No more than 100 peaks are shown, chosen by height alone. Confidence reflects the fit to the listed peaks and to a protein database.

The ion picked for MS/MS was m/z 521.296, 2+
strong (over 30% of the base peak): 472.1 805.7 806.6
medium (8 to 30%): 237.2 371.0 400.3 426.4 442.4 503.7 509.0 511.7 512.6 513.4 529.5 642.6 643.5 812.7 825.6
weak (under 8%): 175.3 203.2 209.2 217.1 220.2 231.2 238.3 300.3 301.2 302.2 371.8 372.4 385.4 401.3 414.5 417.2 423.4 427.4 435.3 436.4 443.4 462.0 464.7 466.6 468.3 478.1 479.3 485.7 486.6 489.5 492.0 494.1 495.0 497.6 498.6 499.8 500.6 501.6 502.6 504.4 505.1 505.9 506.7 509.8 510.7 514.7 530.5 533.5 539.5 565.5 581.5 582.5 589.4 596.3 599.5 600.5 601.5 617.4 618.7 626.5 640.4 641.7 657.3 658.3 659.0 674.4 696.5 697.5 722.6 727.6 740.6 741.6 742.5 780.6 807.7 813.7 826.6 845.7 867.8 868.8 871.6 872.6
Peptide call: VHYLSGPIR
Posterior probability: 99%
Alternatives: nothing close
Backbone bonds with an ion: 5 of 8
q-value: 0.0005
Neutral mass: 1040.577 Da
Order taken from the database: G6-R9
Peak annotations: 237.2 b2 | 400.3 b3 | 401.3 b3 iso1 | 442.4 y4 | 443.4 y4 iso1 | 472.1 y8++ | 512.6 parent-H2O++ | 529.5 y5 | 530.5 y5 iso1 | 582.5 b5-H2O | 600.5 b5 | 601.5 b5 iso1 | 642.6 y6 | 643.5 y6 iso1 | 805.7 y7 | 806.6 y7 iso1

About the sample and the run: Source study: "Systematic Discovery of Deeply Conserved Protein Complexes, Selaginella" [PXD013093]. The origin of the sample is Selaginella moellendorffii. The sample: run type: fraction series; material: green tissue; extract: native protein extract, size exclusion chromatography; fraction: SEC fraction 23. Proteins were cut into peptides with trypsin. Source instrument: Orbitrap Fusion Lumos. Expect fragment mass errors of up to 0.5 m/z.